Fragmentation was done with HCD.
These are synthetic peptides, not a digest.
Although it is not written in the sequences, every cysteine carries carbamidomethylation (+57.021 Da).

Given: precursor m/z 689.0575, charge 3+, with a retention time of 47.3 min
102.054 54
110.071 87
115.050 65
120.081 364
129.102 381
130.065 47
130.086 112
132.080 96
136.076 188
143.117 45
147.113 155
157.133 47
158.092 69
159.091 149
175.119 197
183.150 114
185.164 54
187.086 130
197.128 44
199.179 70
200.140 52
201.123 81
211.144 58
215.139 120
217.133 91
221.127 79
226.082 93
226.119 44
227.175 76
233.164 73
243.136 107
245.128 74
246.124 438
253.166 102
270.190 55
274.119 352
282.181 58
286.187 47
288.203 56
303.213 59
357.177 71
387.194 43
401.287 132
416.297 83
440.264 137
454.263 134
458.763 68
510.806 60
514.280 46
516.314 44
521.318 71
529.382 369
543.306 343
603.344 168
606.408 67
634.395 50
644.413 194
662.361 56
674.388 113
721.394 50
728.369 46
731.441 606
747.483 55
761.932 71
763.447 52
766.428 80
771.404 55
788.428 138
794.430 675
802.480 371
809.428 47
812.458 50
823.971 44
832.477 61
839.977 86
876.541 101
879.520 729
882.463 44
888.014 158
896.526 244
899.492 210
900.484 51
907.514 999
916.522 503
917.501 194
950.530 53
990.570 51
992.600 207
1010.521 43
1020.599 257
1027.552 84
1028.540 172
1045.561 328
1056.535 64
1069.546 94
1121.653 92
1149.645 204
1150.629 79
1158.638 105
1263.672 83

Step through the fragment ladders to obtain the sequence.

Precursor (3+) at m/z 689.0575: neutral mass 2064.151 Da.

y series read C-terminus first; origin at water plus a proton (19.018):
y1 147.113: +128.095 = K
y2 303.213: +156.100 = R
y3 416.297: +113.084 = L/I
y4 529.382: +113.085 = L/I
y5 644.413: +115.031 = D
y6 731.441: +87.028 = S
y7 802.480: +71.039 = A
y8 916.522: +114.042 = N
y9 1045.561: +129.039 = E
y10 1158.638: +113.077 = L/I
From the end of the y ladder to the whole peptide (MH+): 906.52 = a gap, left open

b-ion ladder, read starting at the N-terminus, from a single proton (1.007):
b2 274.119: +273.112 = a gap (could be C(+57.02) + L/I, or S + W, in either order)
b4 543.306: +269.187 = a gap (could be L/I + R, in either order)
b? 794.430: +251.124 = a gap, left open
b? 907.514: +113.084 = L/I
b? 1020.599: +113.085 = L/I
b? 1149.645: +129.046 = E
b? 1263.672: +114.027 = N

Putting the steps together: [273.112][269.187][251.124]LLENASDLLRK. This is not a full sequence. Leu and Ile weigh the same, so both are written L.

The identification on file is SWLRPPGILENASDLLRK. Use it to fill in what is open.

SW weighs 273.111, for the gap of 273.112.
LR weighs 269.185, for the gap of 269.187.
PPG weighs 251.127, for the gap of 251.124.
Its calculated mass is 2064.148 Da, and the precursor gives 2064.151.

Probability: 99%
Fragment ions: 102.054 (imm. E), 129.102 (y1-H2O), 130.086 (y1-NH3), 147.113 (y1), 159.091 (imm. W), 199.179 (IL-CO internal), 200.140 (y3-NH3++), 215.139 (LE-CO internal), 227.175 (IL internal), 243.136 (LE internal), 246.124 (a2), 270.190 (LR internal), 274.119 (b2), 286.187 (y2-NH3), 303.213 (y2), 357.177 (LEN internal), 416.297 (y3), 454.263 (b8++), 458.763 (y8++), 510.806 (b9++), 514.280 (y9-H2O++), 529.382 (y4), 543.306 (b4), 644.413 (y5), 731.441 (y6), 761.932 (y14++), 794.430 (b7), 802.480 (y7), 839.977 (y15++), 879.520 (a8), 888.014 (y16-NH3++), 896.526 (y16++), 899.492 (y8-NH3), 907.514 (b8), 916.522 (y8), 992.600 (a9), 1020.599 (b9), 1027.552 (y9-H2O), 1028.540 (y9-NH3), 1045.561 (y9), 1121.653 (a10), 1149.645 (b10), 1158.638 (y10), 1263.672 (b11)